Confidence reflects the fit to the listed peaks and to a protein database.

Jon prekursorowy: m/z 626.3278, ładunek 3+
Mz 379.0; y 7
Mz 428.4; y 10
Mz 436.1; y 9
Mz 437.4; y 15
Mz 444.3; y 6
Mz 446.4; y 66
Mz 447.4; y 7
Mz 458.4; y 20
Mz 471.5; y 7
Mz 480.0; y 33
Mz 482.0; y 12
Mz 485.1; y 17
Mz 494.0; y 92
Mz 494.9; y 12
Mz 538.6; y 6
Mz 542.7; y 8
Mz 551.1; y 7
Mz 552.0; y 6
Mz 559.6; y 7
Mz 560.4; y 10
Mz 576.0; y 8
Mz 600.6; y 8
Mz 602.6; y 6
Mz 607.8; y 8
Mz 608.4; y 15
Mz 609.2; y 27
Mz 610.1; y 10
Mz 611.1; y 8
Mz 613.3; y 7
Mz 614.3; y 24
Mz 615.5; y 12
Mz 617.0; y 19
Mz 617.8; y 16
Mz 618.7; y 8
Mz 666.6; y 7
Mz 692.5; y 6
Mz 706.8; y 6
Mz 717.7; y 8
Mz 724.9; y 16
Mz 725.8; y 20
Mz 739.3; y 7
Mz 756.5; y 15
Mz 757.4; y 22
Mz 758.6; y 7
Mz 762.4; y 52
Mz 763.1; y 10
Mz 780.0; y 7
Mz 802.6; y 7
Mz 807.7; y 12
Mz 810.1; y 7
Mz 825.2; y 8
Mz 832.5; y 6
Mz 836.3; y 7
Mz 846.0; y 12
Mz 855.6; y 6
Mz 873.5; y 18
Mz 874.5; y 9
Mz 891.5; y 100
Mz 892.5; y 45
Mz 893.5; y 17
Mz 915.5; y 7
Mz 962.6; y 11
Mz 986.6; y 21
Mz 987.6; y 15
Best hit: IDQYQGADAVGLEEKIK
Confidence: good, 90%
PTMs: none; Molecular formula: C82H133N21O29; Precursor error: +2.0 ppm; Intensity explained: 40%; Bonds covered: 3 of 16; Protein: Thioredoxin-like protein 1 (Txnl1, Q920J4); Order not fixed by the main ion series: I1-D2, Q3-D8, V10-K17
Fragment ions:
915.5	y8+
458.4	y8++
986.6	y9+
494.0	y9++
825.2	y15++
891.5	b8+
446.4	b8++
962.6	b9+
482.0	b9++
437.4	b8-H2O++
892.5	b8+ isotope
987.6	y9+ isotope

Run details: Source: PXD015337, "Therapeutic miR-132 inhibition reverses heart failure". Sample: Rattus norvegicus. The sample: material: neonatal rat cardiomyocytes, membrane protein fraction. Digestion: trypsin. MS used: Orbitrap Fusion Lumos. Fragment masses are of low resolution, good to about 0.5 m/z.